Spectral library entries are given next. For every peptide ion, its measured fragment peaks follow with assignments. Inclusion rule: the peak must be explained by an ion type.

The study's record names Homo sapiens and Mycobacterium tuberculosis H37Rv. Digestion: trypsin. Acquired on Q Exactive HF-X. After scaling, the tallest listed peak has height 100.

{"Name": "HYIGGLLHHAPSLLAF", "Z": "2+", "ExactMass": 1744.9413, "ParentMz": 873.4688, "ms2": [[110.072, 90, "imm H"], [120.081, 63, "imm F"], [136.076, 100, "imm Y"], [173.128, 13, "internal-SL-CO"], [185.092, 11, "internal-PS"], [199.181, 12, "internal-LL-CO"], [201.123, 7, "internal-SL"], [227.175, 8, "internal-LL"], [237.123, 8, "y2"], [273.134, 44, "a2"], [280.166, 7, "internal-PSL-H2O"], [298.176, 13, "internal-PSL"], [301.129, 54, "b2"], [396.203, 17, "b3-H2O"], [414.212, 10, "b3"], [514.775, 9, "b9++"], [550.294, 19, "b10++"], [633.330, 8, "b12-H2O++"], [642.335, 11, "b12++"], [689.871, 10, "b13-H2O++"], [698.878, 15, "b13++"], [754.428, 8, "b7"], [755.423, 11, "b14++"], [891.489, 14, "b8"], [1028.549, 9, "b9"], [1099.585, 22, "b10"], [1445.823, 11, "y14"]]}
Match probability: 0.90

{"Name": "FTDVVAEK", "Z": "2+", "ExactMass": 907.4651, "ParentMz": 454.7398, "ms2": [[120.081, 100, "imm F"], [129.102, 12, "y1-H2O"], [147.112, 8, "y1"], [221.128, 22, "a2"], [249.123, 4, "b2"], [258.144, 6, "y2-H2O"], [276.154, 9, "y2"], [314.170, 6, "internal-DVV"], [347.192, 21, "y3"], [446.261, 13, "y4"], [545.331, 7, "y5"], [660.354, 25, "y6"], [761.402, 15, "y7"]]}
Match probability: 0.99